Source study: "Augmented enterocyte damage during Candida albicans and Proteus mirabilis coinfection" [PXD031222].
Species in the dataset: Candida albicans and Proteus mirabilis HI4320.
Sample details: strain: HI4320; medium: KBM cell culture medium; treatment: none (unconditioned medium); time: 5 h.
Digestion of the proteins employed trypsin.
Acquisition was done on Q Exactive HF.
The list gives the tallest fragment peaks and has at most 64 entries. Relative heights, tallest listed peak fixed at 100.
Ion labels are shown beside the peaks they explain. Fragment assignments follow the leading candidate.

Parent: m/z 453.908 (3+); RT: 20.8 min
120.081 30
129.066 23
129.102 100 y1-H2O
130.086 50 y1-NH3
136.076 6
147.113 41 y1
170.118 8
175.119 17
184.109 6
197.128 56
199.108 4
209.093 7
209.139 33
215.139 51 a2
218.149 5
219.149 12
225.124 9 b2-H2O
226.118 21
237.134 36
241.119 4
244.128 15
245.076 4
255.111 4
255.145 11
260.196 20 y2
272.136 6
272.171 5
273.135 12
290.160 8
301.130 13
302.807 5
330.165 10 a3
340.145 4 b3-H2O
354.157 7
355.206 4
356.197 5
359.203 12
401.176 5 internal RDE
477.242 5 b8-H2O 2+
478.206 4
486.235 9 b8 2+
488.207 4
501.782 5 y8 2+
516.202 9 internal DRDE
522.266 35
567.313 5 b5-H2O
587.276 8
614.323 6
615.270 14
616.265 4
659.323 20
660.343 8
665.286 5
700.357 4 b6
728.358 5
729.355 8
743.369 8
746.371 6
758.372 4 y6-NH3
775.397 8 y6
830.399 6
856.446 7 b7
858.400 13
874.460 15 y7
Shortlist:
#1 EIDKVDRDELK, confident
Elemental formula: C57H98N16O22 | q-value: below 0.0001 | Residues whose order the peaks leave open: E1-D3